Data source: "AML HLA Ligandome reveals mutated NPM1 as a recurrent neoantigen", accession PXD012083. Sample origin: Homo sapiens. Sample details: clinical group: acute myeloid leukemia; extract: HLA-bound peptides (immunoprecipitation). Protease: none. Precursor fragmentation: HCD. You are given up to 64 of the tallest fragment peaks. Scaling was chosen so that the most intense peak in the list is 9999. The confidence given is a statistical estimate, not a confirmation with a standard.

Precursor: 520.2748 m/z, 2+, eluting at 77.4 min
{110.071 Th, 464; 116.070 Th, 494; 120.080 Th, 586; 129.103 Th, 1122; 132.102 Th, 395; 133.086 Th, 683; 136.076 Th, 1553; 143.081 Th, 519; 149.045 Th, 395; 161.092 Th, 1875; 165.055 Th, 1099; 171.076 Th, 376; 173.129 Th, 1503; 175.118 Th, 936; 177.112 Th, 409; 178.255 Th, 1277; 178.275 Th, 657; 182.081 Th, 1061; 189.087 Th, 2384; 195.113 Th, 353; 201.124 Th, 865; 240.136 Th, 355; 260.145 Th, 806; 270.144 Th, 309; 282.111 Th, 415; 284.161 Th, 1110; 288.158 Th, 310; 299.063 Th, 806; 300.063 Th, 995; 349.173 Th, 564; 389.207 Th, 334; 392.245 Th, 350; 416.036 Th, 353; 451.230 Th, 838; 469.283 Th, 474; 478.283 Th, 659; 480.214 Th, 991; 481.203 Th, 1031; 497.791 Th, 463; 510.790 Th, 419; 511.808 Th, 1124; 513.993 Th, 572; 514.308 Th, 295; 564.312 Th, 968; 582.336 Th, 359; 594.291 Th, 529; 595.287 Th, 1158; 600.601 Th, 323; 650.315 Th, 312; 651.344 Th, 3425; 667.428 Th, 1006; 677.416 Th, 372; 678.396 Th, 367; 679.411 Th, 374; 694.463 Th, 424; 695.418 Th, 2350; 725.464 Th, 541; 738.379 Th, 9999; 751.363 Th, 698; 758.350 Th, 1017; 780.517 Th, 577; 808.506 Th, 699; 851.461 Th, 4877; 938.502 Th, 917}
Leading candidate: TSISSLFER, 0.99
Modified residues: none
Molecular formula: C45H74N12O16
Monoisotopic mass: 1038.5346 Da
Taxon: Homo sapiens
Neutral mass: 1038.535 Da
Stretches of unproven order: F7-E8
Annotated peaks: y1 +R = 175.118, y3 +FE = 451.230, y4 +L = 564.312, y5 +S = 651.344, y6 +S = 738.379, y7 +I = 851.461, y8 +S = 938.502, b2 +TS = 189.087, b4 +IS = 389.207, b2-H2O = 171.076, b3-H2O = 284.161, a2 = 161.092, internal-SI-CO = 173.129, internal-SI = 201.124, imm(F) = 120.080